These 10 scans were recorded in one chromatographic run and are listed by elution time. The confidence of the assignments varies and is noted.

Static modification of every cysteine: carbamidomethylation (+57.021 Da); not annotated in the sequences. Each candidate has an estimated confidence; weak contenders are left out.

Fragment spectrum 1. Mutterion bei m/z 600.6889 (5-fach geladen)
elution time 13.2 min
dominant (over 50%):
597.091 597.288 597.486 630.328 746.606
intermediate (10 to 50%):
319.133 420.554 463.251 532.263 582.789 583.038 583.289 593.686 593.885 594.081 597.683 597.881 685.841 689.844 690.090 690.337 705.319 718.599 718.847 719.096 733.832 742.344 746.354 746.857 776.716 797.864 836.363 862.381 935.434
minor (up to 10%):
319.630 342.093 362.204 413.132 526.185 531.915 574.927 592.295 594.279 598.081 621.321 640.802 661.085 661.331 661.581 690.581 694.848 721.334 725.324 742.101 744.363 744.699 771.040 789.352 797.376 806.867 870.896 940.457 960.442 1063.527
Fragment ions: y3+ (362.20); y4+ (463.25); y5+ (592.30); y6+ (721.33); y7+ (836.36); y8+ (935.43); y9+ (1063.53); y9++ (532.26); y11++ (630.33); y11+++ (420.55); y12++ (694.85); y20+++ (744.36); y21+++ (776.72); b14++ (742.34); b16++ (870.90); y11-H2O++ (621.32); y12-H2O++ (685.84); b3-NH3+ (342.09); b4-NH3+ (413.13); b5-H2O+ (526.19); b11-H2O++ (582.79); b11-NH3++ (583.29); b12-NH3++ (640.80); b13-NH3++ (705.32); b14-NH3++ (733.83); b15-NH3++ (797.86); b16-NH3++ (862.38); b18-NH3++ (960.44); p-H2O^5 (597.09); p-NH3^5 (597.29); p-NH3^5 isotope (597.49); p-NH3^5 2nd isotope (597.68); p-NH3^5 3rd isotope (597.88); y20+++ isotope (744.70)
Hits:
#1 QDDANKPSLRGDEGQEPVKVDEETSQK [probable]
Explained intensity: 64%; Backbone bonds with an ion: 12 of 26; Residues the ladder does not order: Q1-K6, S8-G14, P17-V18, S25-K27

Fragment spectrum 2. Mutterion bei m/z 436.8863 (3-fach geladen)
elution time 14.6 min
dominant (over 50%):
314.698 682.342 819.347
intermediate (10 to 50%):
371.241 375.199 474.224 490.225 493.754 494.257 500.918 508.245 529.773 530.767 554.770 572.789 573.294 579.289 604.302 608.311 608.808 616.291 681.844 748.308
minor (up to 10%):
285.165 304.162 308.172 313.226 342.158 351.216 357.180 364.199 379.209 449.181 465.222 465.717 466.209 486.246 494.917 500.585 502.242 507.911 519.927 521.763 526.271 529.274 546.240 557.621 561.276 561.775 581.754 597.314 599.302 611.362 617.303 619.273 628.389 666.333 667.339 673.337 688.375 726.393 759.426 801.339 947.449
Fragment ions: y2+ (304.16); y3+ (375.20); y4+ (490.23); y5+ (619.27); y6+ (748.31); y7+ (819.35); y8+ (947.45); y8++ (474.22); y9++ (530.77); y10++ (604.30); y7-H2O+ (801.34); y8-H2O++ (465.22); y9-H2O++ (521.76)
Hits:
#1 TFLKAEEDAER [secure]
Explained intensity: 30%; Backbone bonds with an ion: 9 of 10; Residues the ladder does not order: E10-R11
Probable second peptide in the scan: ALGHFASADGADTRPVR (4+, m/z 435.98): y3+ (371.24); b4+ (379.21); b6+ (597.31); y5+ (628.39)

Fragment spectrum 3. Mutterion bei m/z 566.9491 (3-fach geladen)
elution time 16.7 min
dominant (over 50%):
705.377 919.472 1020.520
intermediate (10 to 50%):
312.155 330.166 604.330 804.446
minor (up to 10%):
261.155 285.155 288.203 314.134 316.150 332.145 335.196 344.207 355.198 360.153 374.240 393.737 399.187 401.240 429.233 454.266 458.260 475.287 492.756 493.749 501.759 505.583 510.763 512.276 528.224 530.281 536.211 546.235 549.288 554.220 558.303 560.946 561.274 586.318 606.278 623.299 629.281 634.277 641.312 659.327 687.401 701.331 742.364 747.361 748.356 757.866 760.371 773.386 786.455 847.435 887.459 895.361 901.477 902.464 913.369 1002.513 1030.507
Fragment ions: y6+ (687.40); y6++ (344.21); y7++ (393.74); b5+ (554.22); b8+ (913.37); y6-H2O++ (335.20); b5-H2O+ (536.21); b8-H2O+ (895.36); b10-H2O++ (546.24); p-H2O+++ (560.95); p-NH3+++ (561.27)
Hits:
#1 HTGEEPFDVPEKVSK [uncertain]
Probable second peptide in the scan: ITDVTETLNK (2+, m/z 567.30): y2+ (261.16); b3+ (330.17); y3+ (374.24); b4+ (429.23); y4+ (475.29); b5+ (530.28); y5+ (604.33); b6+ (659.33); y6+ (705.38); b7+ (760.37); y7+ (804.45); y8+ (919.47); y9+ (1020.52)

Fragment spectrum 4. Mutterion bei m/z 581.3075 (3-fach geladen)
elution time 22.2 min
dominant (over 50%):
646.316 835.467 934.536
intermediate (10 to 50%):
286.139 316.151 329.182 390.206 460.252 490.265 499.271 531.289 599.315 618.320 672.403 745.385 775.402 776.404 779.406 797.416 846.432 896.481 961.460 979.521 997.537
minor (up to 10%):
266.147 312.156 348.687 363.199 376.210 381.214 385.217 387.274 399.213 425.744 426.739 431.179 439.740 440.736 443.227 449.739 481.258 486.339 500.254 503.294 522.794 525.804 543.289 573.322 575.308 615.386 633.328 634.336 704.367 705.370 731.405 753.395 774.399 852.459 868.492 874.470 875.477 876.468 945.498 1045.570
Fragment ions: y3+ (363.20); y4+ (460.25); y5+ (531.29); y5++ (266.15); y6+ (646.32); y7+ (745.39); y8+ (846.43); y9+ (945.50); b3+ (385.22); b5+ (599.32); b6++ (348.69); b7+ (797.42); b7++ (399.21); b8+ (896.48); b9+ (997.54); b9++ (499.27); y4-NH3+ (443.23); b7-H2O+ (779.41); b7-H2O++ (390.21); b8-H2O++ (439.74); b9-H2O+ (979.52); b9-H2O++ (490.27); b12-NH3++ (633.33); b15-H2O++ (775.40); a8+ (868.49); p-H2O+++ (575.31); int(VDA) (286.14); int(DVP) (312.16)
Hits:
#1 DLRDVPTVTVDAPSTR [secure]
Explained intensity: 51%; Backbone bonds with an ion: 10 of 15; Residues the ladder does not order: D1-R3, D4-V5, S14-R16
Probable second peptide in the scan: SLDDLDLNTR (2+, m/z 581.29): b3+ (316.15); b4+ (431.18); y4+ (503.29); y5+ (618.32); y6+ (731.41); y8+ (961.46)

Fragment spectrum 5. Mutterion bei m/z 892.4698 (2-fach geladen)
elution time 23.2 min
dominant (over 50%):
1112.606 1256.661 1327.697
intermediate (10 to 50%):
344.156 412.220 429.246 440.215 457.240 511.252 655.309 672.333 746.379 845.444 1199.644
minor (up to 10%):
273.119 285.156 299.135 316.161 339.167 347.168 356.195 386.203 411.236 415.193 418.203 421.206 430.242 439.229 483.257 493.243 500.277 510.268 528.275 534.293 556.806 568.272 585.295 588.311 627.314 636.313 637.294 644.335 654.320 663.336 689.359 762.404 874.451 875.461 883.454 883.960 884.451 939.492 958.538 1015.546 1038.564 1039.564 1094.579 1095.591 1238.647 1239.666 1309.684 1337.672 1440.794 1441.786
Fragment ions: y3+ (347.17); y4+ (418.20); y6+ (588.31); y7+ (689.36); y8+ (746.38); y9+ (845.44); y10+ (958.54); y11+ (1015.55); y12+ (1112.61); y12++ (556.81); y13+ (1199.64); y14+ (1256.66); y15+ (1327.70); y16+ (1440.79); b4+ (344.16); b5+ (457.24); b6+ (528.28); b7+ (585.30); b8+ (672.33); b11+ (939.49); b12+ (1038.56); b13+ (1095.59); y2-NH3+ (273.12); y14-H2O+ (1238.65); y15-H2O+ (1309.68); b5-H2O+ (439.23); b5-NH3+ (440.22); b6-H2O+ (510.27); b6-NH3+ (511.25); b7-NH3+ (568.27); b8-H2O+ (654.32); b8-NH3+ (655.31); a4+ (316.16); a5+ (429.25); a8+ (644.34); p-H2O++ (883.45); p-NH3++ (883.96); int(GNI) (285.16); int(GSPG) (299.14); int(GNIA) (356.20); int(TGNI) (386.20); b12+ isotope (1039.56); y16+ isotope (1441.79)
Hits:
#1 ATGNIAGSPGLVGTGIAGDR [secure]
Explained intensity: 85%; Backbone bonds with an ion: 13 of 19; Residues the ladder does not order: A1-N4, G15-I16, G18-R20

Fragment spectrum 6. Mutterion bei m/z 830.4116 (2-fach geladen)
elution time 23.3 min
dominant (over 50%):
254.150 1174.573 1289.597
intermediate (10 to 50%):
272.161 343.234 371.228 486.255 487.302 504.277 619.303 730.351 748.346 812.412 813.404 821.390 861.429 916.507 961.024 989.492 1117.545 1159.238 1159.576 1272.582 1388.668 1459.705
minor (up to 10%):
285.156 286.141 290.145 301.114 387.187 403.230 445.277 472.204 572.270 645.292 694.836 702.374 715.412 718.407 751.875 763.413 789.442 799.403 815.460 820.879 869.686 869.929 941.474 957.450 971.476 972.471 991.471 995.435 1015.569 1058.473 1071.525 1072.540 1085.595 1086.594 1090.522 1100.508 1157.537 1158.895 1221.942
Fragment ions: y2+ (290.15); y3+ (403.23); y4+ (504.28); y5+ (619.30); y6+ (748.35); y7+ (861.43); y8+ (989.49); y9+ (1117.55); y10+ (1174.57); y11+ (1289.60); y12+ (1388.67); y12++ (694.84); y13+ (1459.71); y13++ (730.35); b3+ (272.16); b4+ (371.23); b5+ (486.26); y8-H2O+ (971.48); y8-NH3+ (972.47); y10-NH3+ (1157.54); b3-H2O+ (254.15); a4+ (343.23); int(AVD) (286.14); int(DGQ) (301.11); int(TAVD) (387.19)
Hits:
#1 VTAVDGQQLEDTLDR [secure]
Explained intensity: 64%; Backbone bonds with an ion: 12 of 14; Residues the ladder does not order: V1-T2, D14-R15

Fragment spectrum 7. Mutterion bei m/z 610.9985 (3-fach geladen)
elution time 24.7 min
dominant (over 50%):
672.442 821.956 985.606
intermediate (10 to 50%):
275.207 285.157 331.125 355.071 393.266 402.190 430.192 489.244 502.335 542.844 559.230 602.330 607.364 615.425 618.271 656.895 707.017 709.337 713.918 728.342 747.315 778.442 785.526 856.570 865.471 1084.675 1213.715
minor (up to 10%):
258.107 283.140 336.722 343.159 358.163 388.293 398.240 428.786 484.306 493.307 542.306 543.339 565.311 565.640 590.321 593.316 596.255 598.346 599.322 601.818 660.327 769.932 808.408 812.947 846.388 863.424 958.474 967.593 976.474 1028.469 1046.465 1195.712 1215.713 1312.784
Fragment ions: y2+ (275.21); y3+ (388.29); y4+ (502.34); y5+ (615.43); y6+ (672.44); y6++ (336.72); y7+ (785.53); y7++ (393.27); y8+ (856.57); y8++ (428.79); y9+ (985.61); y9++ (493.31); y10+ (1084.68); y10++ (542.84); y11+ (1213.72); y11++ (607.36); y12+ (1312.78); y12++ (656.90); y13++ (713.92); y14++ (778.44); y15++ (821.96); y16++ (865.47); b6+ (618.27); b7+ (747.32); b8+ (846.39); b10+ (1046.47); y9-H2O+ (967.59); y9-H2O++ (484.31); y11-H2O+ (1195.71); y14-NH3++ (769.93); y15-H2O++ (812.95); b3-H2O+ (258.11); int(GIN) (285.16); int(SEN) (331.13); int(ENV) (343.16); int(EVE) (358.16); int(LGIN) (398.24); int(SENV) (430.19)
Hits:
#1 TSSENVEVEALGINLKK [secure]
Explained intensity: 78%; Backbone bonds with an ion: 15 of 16; Residues the ladder does not order: none

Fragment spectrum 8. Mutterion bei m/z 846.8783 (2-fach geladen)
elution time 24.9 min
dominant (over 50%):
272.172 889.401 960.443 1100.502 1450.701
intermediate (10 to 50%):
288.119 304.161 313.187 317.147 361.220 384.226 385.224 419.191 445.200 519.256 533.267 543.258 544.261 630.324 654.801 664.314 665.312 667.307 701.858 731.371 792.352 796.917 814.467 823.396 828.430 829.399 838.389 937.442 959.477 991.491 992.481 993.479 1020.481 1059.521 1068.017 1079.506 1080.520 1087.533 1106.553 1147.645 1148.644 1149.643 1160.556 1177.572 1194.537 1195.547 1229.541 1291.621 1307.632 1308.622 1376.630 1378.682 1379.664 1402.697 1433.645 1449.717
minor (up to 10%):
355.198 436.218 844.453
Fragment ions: y2+ (304.16); y3+ (419.19); y5+ (667.31); y7+ (823.40); y8+ (937.44); y9+ (1100.50); y10+ (1229.54); y11+ (1376.63); y12+ (1433.65); b4+ (317.15)
Hits:
#1 TSAGFEYNGVTFDER [secure]
Explained intensity: 21%; Backbone bonds with an ion: 9 of 14; Residues the ladder does not order: T1-A3, G9-V10, T11-F12, E14-R15
Probable second peptide in the scan: LTSSASSMWTANAATVAPSADTADGR (3+, m/z 847.06): y5+ (519.26); y8+ (792.35); y9+ (889.40); y10+ (960.44); y12+ (1160.56)

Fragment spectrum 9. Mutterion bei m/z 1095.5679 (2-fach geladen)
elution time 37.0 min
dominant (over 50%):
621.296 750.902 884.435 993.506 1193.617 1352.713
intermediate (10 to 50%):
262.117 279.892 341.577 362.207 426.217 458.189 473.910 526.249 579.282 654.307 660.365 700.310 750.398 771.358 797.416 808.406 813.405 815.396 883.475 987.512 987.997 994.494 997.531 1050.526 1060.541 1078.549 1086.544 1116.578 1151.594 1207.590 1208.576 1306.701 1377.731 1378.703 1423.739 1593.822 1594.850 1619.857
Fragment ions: y9+ (993.51); y11+ (1193.62); y12+ (1306.70); y13+ (1377.73); y15+ (1619.86); b5+ (458.19); b7+ (700.31); b8+ (813.41); b9+ (884.44); b10+ (997.53); p-H2O++ (1086.54)
Hits:
#1 EDAAAIELALVTPDVATAYTR [probable]
Explained intensity: 30%; Backbone bonds with an ion: 7 of 20; Residues the ladder does not order: E1-A5, V11-T12, P13-R21

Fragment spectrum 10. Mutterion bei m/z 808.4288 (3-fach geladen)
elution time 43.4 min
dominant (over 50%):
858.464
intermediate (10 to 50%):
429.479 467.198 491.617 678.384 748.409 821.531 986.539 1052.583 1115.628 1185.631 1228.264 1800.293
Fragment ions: y8+ (858.46); y10+ (986.54); y12+ (1185.63); b7+ (678.38); b10+ (1052.58)
Hits:
#1 APAPLEVFVQWAQGAPVAVSTER [uncertain]

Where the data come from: Sampled organism(s): Myxococcus xanthus DK 1622. Experimental condition: strain: DK1622 background; material: cells. Proteolytic enzyme: trypsin. Recorded with HCD fragmentation (instrument: Orbitrap Exploris 480).